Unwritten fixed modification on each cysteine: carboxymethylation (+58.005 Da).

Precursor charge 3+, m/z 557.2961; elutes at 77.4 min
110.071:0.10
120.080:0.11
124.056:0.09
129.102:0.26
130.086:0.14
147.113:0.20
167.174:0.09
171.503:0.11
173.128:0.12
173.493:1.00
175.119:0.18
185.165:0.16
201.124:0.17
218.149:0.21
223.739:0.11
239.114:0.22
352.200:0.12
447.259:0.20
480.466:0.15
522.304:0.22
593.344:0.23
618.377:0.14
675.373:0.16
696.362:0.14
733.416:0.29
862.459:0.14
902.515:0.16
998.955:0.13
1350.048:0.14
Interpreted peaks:
m/z 147.113: y1
m/z 218.149: y2
m/z 618.377: y6
m/z 733.416: y7
m/z 862.459: y8
m/z 239.114: b2
m/z 352.200: b3
m/z 522.304: b5
m/z 593.344: b6
m/z 129.102: y1-H2O
m/z 130.086: y1-NH3
m/z 201.124: y2-NH3
m/z 110.071: immonium H
Best candidate: THLGLATNEDSSLLAK (0.99)
Modifications: none
Monoisotopic mass: 1668.8683 Da
Share of listed intensity explained: 45%
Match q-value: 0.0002
From protein: Palmitoyltransferase ZDHHC5 (ZDHHC5, Q9C0B5)
Position in protein: 328-343
Residues whose order the peaks leave open: T1-H2, G4-L5, T7-N8, S11-L14

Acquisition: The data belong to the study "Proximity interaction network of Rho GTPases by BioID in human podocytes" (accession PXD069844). The sample material stems from Homo sapiens. Doxycycline-induced BirA-Rho GTPase, 50 uM biotin 16 h, RIPA lysis, streptavidin pulldown, gel stacking band, trypsin digestion, nanoLC 3 h gradient, Orbitrap Fusion HCD, Mascot search. Sample details: material: immortalized podocytes, streptavidin pulldown. Cleaved with trypsin. The measurements were made on Orbitrap Fusion.